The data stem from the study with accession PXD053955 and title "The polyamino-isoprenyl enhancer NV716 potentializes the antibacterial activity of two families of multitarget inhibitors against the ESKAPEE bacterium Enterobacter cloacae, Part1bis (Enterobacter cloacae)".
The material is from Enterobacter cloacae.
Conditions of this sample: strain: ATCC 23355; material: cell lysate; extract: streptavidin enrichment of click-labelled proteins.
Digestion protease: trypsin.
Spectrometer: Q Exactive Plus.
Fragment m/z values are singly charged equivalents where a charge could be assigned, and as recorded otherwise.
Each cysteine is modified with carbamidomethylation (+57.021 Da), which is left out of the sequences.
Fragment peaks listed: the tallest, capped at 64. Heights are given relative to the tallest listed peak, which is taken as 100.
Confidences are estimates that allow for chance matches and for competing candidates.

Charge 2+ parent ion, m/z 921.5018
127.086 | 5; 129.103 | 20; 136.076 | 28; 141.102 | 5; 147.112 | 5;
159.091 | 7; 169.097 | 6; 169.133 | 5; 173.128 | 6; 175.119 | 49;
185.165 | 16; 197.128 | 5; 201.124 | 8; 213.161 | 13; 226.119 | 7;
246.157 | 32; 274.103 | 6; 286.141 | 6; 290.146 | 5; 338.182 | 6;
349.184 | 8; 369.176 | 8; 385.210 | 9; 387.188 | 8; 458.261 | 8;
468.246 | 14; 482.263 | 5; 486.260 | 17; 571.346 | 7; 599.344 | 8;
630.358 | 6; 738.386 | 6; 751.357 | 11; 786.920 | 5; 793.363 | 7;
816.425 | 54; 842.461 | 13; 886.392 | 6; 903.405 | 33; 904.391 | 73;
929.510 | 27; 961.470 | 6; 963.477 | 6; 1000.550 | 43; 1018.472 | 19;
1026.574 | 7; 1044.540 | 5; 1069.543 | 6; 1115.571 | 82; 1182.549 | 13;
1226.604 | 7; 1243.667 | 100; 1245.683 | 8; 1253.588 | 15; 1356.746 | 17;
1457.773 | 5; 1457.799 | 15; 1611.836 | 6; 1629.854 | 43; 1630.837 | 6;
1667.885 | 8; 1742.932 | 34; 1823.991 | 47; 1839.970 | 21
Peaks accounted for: 175.12 -> y1 +R, 290.15 -> y2 +D, 630.36 -> y5 +NIL, 816.43 -> y7 +GE, 929.51 -> y8 +L, 1000.55 -> y9 +A, 1115.57 -> y10 +D, 1243.67 -> y11 +K, 1356.75 -> y12 +I, 1457.80 -> y13 +T, 786.92 -> y14++ +D, 1629.85 -> y15 +G, 1742.93 -> y16 +L, 213.16 -> b2 +VL, 385.21 -> b4 +GD, 486.26 -> b5 +T, 599.34 -> b6 +I, 842.46 -> b8 +KD, 1026.57 -> b10 +AL, 1667.89 -> b16, 1611.84 -> y15-H2O, 468.25 -> b5-H2O, 185.17 -> a2, 458.26 -> a5, 571.35 -> a6, 274.10 -> GDT internal, 286.14 -> LGD internal, 387.19 -> LGDT internal, 1630.84 -> y15 13C
Best hit: VLGDTIKDALGENILDR
Posterior probability: 0.99
Runners-up: none in contention
Modifications: none; Chemical formula: C79H136N22O28; Calculated monoisotopic mass: 1840.9894 Da; Mass error: -0.2 ppm; Bonds covered: 13 of 16